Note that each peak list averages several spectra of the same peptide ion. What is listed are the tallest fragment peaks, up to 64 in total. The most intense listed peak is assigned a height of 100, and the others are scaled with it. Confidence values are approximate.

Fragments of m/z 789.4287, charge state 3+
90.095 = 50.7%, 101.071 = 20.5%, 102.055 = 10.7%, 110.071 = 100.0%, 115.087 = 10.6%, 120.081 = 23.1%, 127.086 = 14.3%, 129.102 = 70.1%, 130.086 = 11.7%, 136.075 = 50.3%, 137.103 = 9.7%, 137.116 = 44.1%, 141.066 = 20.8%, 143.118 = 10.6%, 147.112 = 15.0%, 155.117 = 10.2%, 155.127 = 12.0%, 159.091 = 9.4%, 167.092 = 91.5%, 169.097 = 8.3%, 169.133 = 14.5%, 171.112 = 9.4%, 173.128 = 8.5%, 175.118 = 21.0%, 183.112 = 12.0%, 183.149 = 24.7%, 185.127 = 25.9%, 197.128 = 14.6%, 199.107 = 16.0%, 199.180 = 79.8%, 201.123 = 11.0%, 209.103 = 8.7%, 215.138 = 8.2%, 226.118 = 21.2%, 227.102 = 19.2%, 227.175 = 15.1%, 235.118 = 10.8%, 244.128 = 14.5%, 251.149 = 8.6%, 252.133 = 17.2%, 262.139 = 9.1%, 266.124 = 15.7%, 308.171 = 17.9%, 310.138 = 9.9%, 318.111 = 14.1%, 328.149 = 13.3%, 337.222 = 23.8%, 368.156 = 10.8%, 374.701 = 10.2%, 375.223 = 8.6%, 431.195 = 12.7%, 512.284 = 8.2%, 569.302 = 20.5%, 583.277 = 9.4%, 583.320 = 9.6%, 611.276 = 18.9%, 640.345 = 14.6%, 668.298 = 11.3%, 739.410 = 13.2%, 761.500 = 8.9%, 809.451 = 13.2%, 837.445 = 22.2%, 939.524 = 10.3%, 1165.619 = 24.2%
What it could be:
  LIDKTEHPGPLPETVVAH(cam)LDK - firm, 99%
Modifications: carbamidomethylation on H18
Calculated mass: 2365.2642 Da
Bond coverage: 10 of 20
Order not fixed by the main ion series: D3-H7, P8-L11, P12-E13, T14-V15
Assignments:
- 102.055: imm(E)
- 110.071: imm(H)
- 129.102: y_1-H2O
- 130.086: y_1-NH3
- 147.112: y_1
- 199.180: a_2
- 227.175: b_2
- 244.128: y_2-H2O
- 252.133: int PGP
- 262.139: y_2
- 310.138: int PET-H2O
- 328.149: int PET
- 368.156: int TEH
- 375.223: y_3
- 569.302: y_4
- 640.345: y_5
- 739.410: y_6
- 809.451: a_7
- 837.445: b_7
- 939.524: y_8
- 1165.619: y_10

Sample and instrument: organism=Escherichia coli. How were the ions fragmented? By HCD.